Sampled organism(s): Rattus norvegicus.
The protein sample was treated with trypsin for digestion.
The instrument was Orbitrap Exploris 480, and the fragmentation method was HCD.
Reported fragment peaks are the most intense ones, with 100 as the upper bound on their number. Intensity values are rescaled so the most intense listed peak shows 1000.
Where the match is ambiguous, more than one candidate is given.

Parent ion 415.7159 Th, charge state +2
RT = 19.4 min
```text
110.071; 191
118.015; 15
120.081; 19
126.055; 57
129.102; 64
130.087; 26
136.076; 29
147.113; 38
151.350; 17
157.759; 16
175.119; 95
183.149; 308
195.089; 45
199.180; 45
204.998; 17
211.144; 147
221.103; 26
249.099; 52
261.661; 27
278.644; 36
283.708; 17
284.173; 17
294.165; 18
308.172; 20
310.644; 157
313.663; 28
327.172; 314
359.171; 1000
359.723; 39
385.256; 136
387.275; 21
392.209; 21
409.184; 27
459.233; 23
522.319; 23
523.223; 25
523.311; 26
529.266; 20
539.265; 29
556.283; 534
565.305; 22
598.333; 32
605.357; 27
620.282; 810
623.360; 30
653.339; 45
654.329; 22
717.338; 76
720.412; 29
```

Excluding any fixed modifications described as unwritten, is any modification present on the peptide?
Yes, the peptide carries oxidation on M6.

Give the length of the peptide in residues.
Residues: 7.

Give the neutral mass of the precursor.
829.417 Da, found by subtracting 1.00728 from the m/z and multiplying the difference by 2.

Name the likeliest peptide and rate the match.
LPPNSM[Oxidation]R
Match probability: 98%
Not ruled out: none close

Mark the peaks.
175.119,y1
183.149,a2
211.144,b2
278.644,y5-64^2
310.644,y5^2
327.172,y6-64^2
359.171,y6^2
409.184,y3
459.233,y4-64
523.223,y4
556.283,y5-64
620.282,y5
653.339,y6-64
717.338,y6

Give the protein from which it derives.
Enoyl-CoA delta isomerase 2 (Eci2, Q5XIC0), residues 337 to 343 (not unique: other genes encoding it, 1).

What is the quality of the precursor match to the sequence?
Since the calculated m/z is 415.7131, the error works out to +6.8 ppm.

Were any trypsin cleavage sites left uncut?
None were missed.

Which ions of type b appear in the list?
b2.